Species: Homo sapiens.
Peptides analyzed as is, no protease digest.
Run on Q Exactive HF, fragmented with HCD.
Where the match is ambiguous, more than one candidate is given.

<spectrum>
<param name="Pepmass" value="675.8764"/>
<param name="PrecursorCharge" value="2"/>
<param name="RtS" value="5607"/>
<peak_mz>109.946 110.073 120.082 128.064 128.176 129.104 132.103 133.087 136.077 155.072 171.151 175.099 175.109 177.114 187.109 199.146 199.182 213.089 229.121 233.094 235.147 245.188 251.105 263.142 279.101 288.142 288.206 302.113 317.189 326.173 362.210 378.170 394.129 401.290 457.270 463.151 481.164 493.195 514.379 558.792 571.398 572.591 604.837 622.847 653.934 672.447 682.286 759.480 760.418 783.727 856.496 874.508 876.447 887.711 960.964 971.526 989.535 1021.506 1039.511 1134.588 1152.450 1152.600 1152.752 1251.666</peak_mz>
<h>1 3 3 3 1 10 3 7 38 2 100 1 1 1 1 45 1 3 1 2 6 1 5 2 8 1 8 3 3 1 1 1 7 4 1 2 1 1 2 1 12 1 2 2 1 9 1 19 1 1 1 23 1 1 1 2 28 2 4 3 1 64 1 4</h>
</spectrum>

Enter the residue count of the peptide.
12 amino acid residues.

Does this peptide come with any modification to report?
No.

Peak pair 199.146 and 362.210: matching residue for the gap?
Gap 163.064: tyrosine (Y), residue mass 163.063.

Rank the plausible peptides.
VVYDDSTGLIRL (0.99)

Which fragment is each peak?
171.151: a2+, 1152.600: y10+, 199.146: b2+, 136.077: immonium Y, 989.535: y9+, 874.508: y8+, 759.480: y7+, 571.398: y5+, 672.447: y6+, 288.206: y2+, 279.101: internal-YD, 394.129: internal-YDD, 235.147: internal-VY-CO, 251.105: internal-YD-CO, 401.290: y3+, 1251.666: y11+, 1134.588: y10-H2O+, 132.103: y1+, 514.379: y4+, 263.142: internal-VY, 971.526: y9-H2O+, 378.170: internal-VYD, 362.210: b3+, 856.496: y8-H2O+, 493.195: internal-VYDD, 481.164: internal-YDDS

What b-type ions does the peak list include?
b2 and b3.

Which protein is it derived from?
Glutamate receptor ionotropic, kainate 2 (GRIK2, Q13002), residues 174 to 185; the same sequence is also encoded elsewhere (other genes: 1).

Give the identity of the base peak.
It is a2+ at m/z 171.151: the first 2 residues (VV), charge 1+, minus CO.